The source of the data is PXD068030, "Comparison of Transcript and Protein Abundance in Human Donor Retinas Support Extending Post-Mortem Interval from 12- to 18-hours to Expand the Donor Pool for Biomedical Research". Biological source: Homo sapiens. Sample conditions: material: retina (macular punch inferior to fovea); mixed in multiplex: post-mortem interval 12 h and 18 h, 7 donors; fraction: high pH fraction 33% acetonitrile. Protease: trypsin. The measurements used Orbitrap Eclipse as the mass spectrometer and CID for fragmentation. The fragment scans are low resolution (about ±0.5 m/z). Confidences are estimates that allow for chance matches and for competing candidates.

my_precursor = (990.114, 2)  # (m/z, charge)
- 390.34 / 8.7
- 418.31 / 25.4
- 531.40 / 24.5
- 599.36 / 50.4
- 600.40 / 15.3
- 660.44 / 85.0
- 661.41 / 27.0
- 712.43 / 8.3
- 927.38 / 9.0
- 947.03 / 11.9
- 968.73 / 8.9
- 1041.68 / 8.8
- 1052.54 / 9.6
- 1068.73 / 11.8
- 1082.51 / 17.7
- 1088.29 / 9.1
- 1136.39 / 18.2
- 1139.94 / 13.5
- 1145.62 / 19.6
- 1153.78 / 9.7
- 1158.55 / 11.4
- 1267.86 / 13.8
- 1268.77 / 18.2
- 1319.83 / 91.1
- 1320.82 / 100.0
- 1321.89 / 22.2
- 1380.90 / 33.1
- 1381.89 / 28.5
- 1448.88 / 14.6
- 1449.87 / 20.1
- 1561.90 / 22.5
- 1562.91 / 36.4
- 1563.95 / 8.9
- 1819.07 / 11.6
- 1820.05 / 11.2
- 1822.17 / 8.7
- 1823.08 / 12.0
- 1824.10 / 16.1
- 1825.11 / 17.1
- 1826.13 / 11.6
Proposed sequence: [TMTpro]-ILEPGLNILIPVLDR - 99%
PTMs: a TMTpro tag on the N-terminus | Chemical formula: C86[13C]7H160N20[15N]2O24 | Bonds covered: 7 of 14 | Precursor neutral mass: 1978.213 Da | Order not shown by the fragments: P4-L6, P11-R15
Ion assignments: a1 390.34, b1 418.31, b2 531.40, y5 599.36, y5 M+1 600.40, b3 660.44, b3 M+1 661.41, y6 712.43, b7 1041.68, y9 1052.54, b9 1267.86, y12 1319.83, b10 1380.90, b10 M+1 1381.89, y13 1448.88, y14 1561.90